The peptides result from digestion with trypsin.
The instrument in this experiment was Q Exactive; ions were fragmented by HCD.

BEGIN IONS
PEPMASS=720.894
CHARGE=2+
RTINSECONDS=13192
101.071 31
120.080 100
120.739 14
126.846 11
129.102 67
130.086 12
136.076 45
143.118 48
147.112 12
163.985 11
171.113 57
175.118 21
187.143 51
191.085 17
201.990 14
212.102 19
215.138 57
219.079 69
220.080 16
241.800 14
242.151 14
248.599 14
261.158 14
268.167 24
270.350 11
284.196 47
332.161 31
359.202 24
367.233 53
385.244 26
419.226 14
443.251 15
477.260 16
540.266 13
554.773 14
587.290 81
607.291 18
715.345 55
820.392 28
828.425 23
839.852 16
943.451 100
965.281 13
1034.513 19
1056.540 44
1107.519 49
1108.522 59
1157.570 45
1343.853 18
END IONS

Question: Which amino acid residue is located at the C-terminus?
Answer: Arginine (R)

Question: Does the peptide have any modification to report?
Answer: Nope.

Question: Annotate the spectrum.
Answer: 943.451 y_9, 587.290 y_6, 171.113 b_2, 715.345 y_7, 367.233 b_4-18, 143.118 a_2, 284.196 b_3, 1157.570 y_11, 1056.540 y_10, 101.071 imm Q, 385.244 b_4, 359.202 y_3, 828.425 y_8, 175.118 y_1, 443.251 internal LTID

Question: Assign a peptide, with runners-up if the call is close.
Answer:
1. GILTIDLQGGNPSR - 0.99

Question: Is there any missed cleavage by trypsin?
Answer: Count: 0.

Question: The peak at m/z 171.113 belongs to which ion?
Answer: Peak at m/z 171.113, assigned b_2: the first 2 residues (GI), charge 1+.